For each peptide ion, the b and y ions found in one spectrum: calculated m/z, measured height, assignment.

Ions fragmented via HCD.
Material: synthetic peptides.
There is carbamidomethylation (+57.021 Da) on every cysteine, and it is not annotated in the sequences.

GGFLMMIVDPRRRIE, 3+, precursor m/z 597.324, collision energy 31
115.0502 1 b2
148.0604 2 y1
262.1186 31 b3
375.2027 10 b4
413.7539 78 y6 2+
417.2456 1 y3
471.2674 3 y7 2+
506.2432 4 b5
520.8016 7 y8 2+
573.3467 1 y4
577.3436 20 y9 2+
637.2836 3 b6
642.8639 54 y10 2+
687.3627 3 b12 2+
708.3842 100 y11 2+
750.3677 1 b7
764.9261 44 y12 2+
765.4132 33 b13 2+
826.5006 1 y6
838.4604 3 y13 2+
849.4362 1 b8
964.4631 1 b9

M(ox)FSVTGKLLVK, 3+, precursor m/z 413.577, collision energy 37
147.1128 100 y1
236.6783 1 y4 2+
246.1812 63 y2
295.1111 16 b2
300.7258 2 y5 2+
329.2365 7 y6 2+
359.2653 38 y3
379.7604 19 y7 2+
382.1431 4 b3
429.2946 3 y8 2+
472.3493 43 y4
472.8106 3 y9 2+
481.2115 2 b4
600.4443 7 y5
657.4658 25 y6
758.5134 33 y7
944.6139 2 y9

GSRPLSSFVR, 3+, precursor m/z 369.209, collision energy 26
137.5973 1 y2 2+
145.0608 5 b2
151.0846 1 b3 2+
175.1190 31 y1
199.6110 1 b4 2+
211.1315 7 y3 2+
254.6475 5 y4 2+
256.1530 5 b5 2+
274.1874 68 y2
299.6690 14 b6 2+
301.1619 53 b3
398.2146 11 b4
403.2320 1 y7 2+
421.2558 85 y3
481.2825 14 y8 2+
508.2878 100 y4
511.2987 60 b5
524.7985 8 y9 2+
595.3198 63 y5
598.3307 19 b6
685.3628 10 b7
708.4039 3 y6
805.4567 2 y7
832.4312 1 b8